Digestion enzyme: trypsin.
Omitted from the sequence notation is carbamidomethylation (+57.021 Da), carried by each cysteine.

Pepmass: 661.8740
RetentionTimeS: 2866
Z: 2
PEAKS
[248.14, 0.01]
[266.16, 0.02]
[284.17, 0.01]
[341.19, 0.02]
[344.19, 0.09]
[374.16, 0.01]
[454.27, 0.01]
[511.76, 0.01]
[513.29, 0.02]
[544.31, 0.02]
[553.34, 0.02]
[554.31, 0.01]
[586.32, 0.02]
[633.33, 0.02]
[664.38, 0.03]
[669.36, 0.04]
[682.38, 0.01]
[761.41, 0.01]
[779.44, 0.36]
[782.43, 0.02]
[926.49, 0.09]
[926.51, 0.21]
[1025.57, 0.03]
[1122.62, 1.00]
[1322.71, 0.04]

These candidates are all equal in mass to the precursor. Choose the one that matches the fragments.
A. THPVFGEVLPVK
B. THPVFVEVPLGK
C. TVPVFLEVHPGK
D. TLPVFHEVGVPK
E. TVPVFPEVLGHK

E, namely TVPVFPEVLGHK.

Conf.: firm, 99%
Ion assignments: 284.17: y2; 341.19: y3; 454.27: y4; 553.34: y5; 682.38: y6; 779.44: y7; 926.51: y8; 1025.57: y9; 513.29: y9 2+; 1122.62: y10; 544.31: b5; 266.16: y2-H2O; 664.38: y6-H2O; 761.41: y7-H2O; 344.19: int PVF; 633.33: int PEVLGH; 669.36: int PVFPEV